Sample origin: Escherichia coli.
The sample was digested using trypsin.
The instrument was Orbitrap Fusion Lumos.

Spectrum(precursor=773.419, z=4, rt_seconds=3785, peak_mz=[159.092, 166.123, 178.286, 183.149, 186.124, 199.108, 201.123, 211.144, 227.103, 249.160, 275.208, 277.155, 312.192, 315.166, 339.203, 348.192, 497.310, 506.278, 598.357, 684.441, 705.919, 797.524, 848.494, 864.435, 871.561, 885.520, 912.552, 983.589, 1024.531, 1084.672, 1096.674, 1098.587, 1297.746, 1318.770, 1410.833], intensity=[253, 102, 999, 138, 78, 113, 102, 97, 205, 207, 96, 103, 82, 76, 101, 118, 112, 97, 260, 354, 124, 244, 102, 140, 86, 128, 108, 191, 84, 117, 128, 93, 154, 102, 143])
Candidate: TGKPITPEAENAADWVLNSLADLPQAIKK [90%]
Modifications: none
Chemical formula: C138H224N36O44
Share of listed intensity explained: 65%
Protein match: D-glycero-beta-D-manno-heptose-1,7-bisphosphate 7-phosphatase (gmhB, P63229)
Order not shown by the fragments: T1-I5, P7-A9, N11-D14, W15-V16, N18-S19, P24-I27
Interpreted peaks:
y2: 275.208
y6: 684.441
y7: 797.524
y8: 912.552
y9: 983.589
y10: 1096.674
y12: 1297.746
y13: 1410.833
y13^2: 705.919
y15^2: 848.494
y20^2: 1098.587
b5: 497.310
b5^2: 249.160
b6: 598.357
b10: 1024.531
b7-H2O^2: 339.203
int. PI-CO: 183.149
int. GK: 186.124
int. TP: 199.108
int. SL: 201.123
int. PI: 211.144
int. PE: 227.103
int. PIT: 312.192
int. LNS: 315.166
Imm-W: 159.092